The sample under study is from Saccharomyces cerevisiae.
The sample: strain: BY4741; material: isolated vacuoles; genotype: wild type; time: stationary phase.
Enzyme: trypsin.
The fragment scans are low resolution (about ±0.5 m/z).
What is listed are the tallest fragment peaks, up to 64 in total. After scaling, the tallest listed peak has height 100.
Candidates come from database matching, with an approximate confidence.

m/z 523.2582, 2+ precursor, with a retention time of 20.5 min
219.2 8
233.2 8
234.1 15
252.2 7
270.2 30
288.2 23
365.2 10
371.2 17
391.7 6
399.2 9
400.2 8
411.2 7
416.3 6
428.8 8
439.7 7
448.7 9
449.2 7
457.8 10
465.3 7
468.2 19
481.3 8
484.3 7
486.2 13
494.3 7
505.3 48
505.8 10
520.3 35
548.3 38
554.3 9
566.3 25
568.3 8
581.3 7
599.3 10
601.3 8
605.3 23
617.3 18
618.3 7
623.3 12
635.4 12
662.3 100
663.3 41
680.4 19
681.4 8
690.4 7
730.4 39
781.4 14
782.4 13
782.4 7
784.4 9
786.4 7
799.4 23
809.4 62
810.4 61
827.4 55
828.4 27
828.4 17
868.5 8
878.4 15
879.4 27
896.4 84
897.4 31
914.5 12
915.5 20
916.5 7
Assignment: EWIHGGFSL
Confidence: firm, 99%
Elemental formula: C50H68N12O13
Explained intensity: 55%
Cleavages seen: 7 of 8
Source protein: Carboxypeptidase Y (PRC1, P00729)
Taxon: Saccharomyces cerevisiae
Measured neutral mass: 1044.502 Da
Termini: one end was not made by the enzyme
Residues the ladder does not order: E1-W2
Fragment assignments: 662.3 (b6-H2O), 896.4 (b8-H2O), 809.4 (b7-H2O), 827.4 (b7), 663.3 (b6-H2O iso1), 730.4 (y7), 548.3 (b4-H2O), 897.4 (b8-H2O iso1), 828.4 (b7 iso1), 566.3 (b4), 288.2 (a2), 605.3 (b5-H2O), 799.4 (a7), 680.4 (b6), 617.3 (y6), 623.3 (b5), 914.5 (b8), 457.8 (b8^2), 599.3 (y6-H2O), 219.2 (y2), 681.4 (b6 iso1), 618.3 (y6 iso1), 411.2 (b3-H2O)